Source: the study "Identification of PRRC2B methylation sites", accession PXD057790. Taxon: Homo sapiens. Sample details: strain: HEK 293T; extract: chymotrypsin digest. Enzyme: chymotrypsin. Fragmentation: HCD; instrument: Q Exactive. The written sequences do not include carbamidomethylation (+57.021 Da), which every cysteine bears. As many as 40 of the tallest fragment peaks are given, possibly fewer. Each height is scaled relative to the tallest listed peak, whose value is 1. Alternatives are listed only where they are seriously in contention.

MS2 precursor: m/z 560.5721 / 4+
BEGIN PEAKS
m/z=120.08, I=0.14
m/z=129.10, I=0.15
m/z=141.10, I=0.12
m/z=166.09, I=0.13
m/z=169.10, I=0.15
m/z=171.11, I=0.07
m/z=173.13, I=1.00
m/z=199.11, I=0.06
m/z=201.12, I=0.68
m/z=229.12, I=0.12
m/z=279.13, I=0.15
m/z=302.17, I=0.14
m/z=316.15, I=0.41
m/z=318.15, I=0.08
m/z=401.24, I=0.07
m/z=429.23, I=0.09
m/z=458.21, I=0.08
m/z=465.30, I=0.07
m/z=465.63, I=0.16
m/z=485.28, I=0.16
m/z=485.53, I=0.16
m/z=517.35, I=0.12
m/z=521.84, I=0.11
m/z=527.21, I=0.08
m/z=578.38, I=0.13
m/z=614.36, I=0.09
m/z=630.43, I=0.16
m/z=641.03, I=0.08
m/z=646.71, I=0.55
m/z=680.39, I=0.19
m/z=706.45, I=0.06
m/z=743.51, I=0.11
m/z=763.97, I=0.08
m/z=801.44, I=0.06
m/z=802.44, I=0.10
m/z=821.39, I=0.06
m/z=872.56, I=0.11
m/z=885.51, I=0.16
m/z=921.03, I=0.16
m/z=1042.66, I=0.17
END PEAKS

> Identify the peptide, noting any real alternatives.
SLTPANEDQKIGIEIIKRTL
Reliability: 99%

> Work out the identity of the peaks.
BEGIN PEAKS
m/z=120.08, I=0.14 [unassigned]
m/z=129.10, I=0.15 [unassigned]
m/z=141.10, I=0.12 [int(PA-CO)]
m/z=166.09, I=0.13 [unassigned]
m/z=169.10, I=0.15 [int(PA)]
m/z=171.11, I=0.07 [int(IG)]
m/z=173.13, I=1.00 [a2]
m/z=199.11, I=0.06 [int(TP)]
m/z=201.12, I=0.68 [b2]
m/z=229.12, I=0.12 [unassigned]
m/z=279.13, I=0.15 [unassigned]
m/z=302.17, I=0.14 [b3]
m/z=316.15, I=0.41 [unassigned]
m/z=318.15, I=0.08 [unassigned]
m/z=401.24, I=0.07 [unassigned]
m/z=429.23, I=0.09 [unassigned]
m/z=458.21, I=0.08 [unassigned]
m/z=465.30, I=0.07 [unassigned]
m/z=465.63, I=0.16 [unassigned]
m/z=485.28, I=0.16 [y17^4+]
m/z=485.53, I=0.16 [y17^4+ isotope]
m/z=517.35, I=0.12 [y4]
m/z=521.84, I=0.11 [y9^2+]
m/z=527.21, I=0.08 [int(PANED)]
m/z=578.38, I=0.13 [y10^2+]
m/z=614.36, I=0.09 [y16^3+]
m/z=630.43, I=0.16 [y5]
m/z=641.03, I=0.08 [unassigned]
m/z=646.71, I=0.55 [y17^3+]
m/z=680.39, I=0.19 [y18^3+]
m/z=706.45, I=0.06 [y12^2+]
m/z=743.51, I=0.11 [y6]
m/z=763.97, I=0.08 [y13^2+]
m/z=801.44, I=0.06 [unassigned]
m/z=802.44, I=0.10 [unassigned]
m/z=821.39, I=0.06 [unassigned]
m/z=872.56, I=0.11 [y7]
m/z=885.51, I=0.16 [y15^2+]
m/z=921.03, I=0.16 [y16^2+]
m/z=1042.66, I=0.17 [y9]
END PEAKS